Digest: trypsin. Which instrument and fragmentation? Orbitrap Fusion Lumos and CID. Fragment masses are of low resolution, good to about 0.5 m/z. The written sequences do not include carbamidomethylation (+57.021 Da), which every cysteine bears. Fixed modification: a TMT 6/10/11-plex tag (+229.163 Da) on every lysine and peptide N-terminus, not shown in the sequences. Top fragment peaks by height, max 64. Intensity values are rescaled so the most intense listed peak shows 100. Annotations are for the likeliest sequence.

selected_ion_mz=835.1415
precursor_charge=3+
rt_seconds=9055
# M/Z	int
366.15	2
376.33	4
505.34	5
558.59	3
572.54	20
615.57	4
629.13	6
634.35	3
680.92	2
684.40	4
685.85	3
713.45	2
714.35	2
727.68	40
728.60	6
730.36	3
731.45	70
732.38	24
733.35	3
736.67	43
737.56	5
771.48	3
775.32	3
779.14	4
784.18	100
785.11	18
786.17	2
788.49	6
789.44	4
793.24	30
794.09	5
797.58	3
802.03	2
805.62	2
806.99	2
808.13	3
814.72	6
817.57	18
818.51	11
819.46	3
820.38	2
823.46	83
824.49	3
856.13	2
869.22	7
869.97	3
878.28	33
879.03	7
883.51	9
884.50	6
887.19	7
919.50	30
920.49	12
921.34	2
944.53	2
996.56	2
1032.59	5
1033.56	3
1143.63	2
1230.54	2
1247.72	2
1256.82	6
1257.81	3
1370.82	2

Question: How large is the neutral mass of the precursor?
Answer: First m/z − 1.00728, then × 3: 2502.403 Da.

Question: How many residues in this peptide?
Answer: 18 amino acid residues.

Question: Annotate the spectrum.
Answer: 376.33 (y1 +K), 505.34 (y2 +E), 634.35 (y3 +E), 731.45 (y4 +P), 919.50 (y6 +ST), 1032.59 (y7 +L), 1247.72 (y9 +NT), 680.92 (y10^2+ +L), 684.40 (b4), 797.58 (b5 +L), 944.53 (b6 +M[Oxidation]), 1143.63 (b8 +QA), 572.54 (b8^2+), 1256.82 (b9 +L), 629.13 (b9^2+), 1370.82 (b10 +N), 736.67 (b11^2+ +T), 793.24 (b12^2+ +L), 887.19 (b14^2+ +ST), 727.68 (b11-H2O^2+), 784.18 (b12-H2O^2+), 878.28 (b14-H2O^2+), 732.38 (y4 M+1), 920.49 (y6 M+1), 1033.56 (y7 M+1), 1257.81 (b9 M+1)

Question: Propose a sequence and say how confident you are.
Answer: EVLLLM[Oxidation]QALNTLSTPEEK (confidence 99%)

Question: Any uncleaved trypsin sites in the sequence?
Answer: No missed sites.

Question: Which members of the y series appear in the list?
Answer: y1, y2, y3, y4, y6, y7, y9 and y10.

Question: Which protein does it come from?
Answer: Putative gamma-taxilin 2 (TXLNGY, Q9BZA5), residues 97 to 114 (other genes whose proteins hold it: 1).

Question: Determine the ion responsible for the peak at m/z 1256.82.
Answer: m/z 1256.82 is labelled b9, which refers to the first 9 residues (EVLLLMQAL), charge 1+.